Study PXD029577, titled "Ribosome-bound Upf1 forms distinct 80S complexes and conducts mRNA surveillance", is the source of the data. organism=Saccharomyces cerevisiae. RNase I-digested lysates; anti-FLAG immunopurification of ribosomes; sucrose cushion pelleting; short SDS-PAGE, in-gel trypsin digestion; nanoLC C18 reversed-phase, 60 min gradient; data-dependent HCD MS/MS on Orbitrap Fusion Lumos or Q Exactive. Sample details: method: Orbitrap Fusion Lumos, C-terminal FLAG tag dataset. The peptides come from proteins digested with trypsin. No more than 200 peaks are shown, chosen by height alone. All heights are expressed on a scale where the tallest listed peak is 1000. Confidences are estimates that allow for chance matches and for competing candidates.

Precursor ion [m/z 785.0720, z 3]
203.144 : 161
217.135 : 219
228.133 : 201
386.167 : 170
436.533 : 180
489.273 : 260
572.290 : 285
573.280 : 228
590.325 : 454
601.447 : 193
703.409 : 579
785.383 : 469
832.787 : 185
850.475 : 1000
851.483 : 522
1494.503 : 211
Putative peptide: MLNNVVQDQFSNIFLTNISR
Confidence: probable
Precursor mass error: +1.9 ppm | Bond coverage: 5 of 19 | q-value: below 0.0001 | Organism: Saccharomyces cerevisiae | Measured neutral mass: 2352.194 Da | Order not fixed by the main ion series: M1-V5, V6-I13, N17-R20
Ion assignments:
ion	m/z
y7+	850.48
y6+	703.41
y7+ isotope	851.48
y5+	590.33
b5+	572.29
y4+	489.27
a2+	217.14
int LN	228.13